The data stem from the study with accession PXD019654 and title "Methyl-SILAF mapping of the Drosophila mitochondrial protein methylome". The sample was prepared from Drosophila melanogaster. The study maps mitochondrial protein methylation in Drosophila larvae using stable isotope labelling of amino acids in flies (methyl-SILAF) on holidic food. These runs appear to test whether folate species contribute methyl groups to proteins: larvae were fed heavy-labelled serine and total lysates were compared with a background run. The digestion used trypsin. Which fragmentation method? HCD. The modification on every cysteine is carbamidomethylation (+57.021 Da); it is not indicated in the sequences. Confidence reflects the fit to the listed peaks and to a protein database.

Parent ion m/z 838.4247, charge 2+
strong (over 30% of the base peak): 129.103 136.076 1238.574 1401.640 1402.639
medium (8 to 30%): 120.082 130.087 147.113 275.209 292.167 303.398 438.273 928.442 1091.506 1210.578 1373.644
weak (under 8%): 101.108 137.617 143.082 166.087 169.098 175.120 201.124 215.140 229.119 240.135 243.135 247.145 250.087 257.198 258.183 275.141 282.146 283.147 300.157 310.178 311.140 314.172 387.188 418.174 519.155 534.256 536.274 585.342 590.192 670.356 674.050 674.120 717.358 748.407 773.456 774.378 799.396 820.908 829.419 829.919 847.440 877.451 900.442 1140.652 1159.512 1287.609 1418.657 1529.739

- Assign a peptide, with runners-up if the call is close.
  1. LEAAREEEYFYKK	99%

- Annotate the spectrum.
  immonium K: 101.108
immonium F: 120.082
y1-H2O: 129.103
y1-NH3: 130.087
immonium Y: 136.076
internal AA: 143.082
y1: 147.113
a2: 215.140
b2: 243.135
y2-H2O: 257.198
y2-NH3: 258.183
y2: 275.209
internal YF-CO: 283.147
internal YK: 292.167
internal YF: 311.140
b3: 314.172
y3: 438.273
y4: 585.342
b6: 670.356
y11^2+: 717.358
y5: 748.407
b7: 799.396
precursor-H2O^2+: 829.419
precursor-H2O^2+ isotope: 829.919
y6: 877.451
a8: 900.442
b8: 928.442
b9: 1091.506
a10: 1210.578
b10: 1238.574
a11: 1373.644
b11: 1401.640
b11 isotope: 1402.639
b12: 1529.739

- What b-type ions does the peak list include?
  b2, b3, b6, b7, b8, b9, b10, b11 and b12.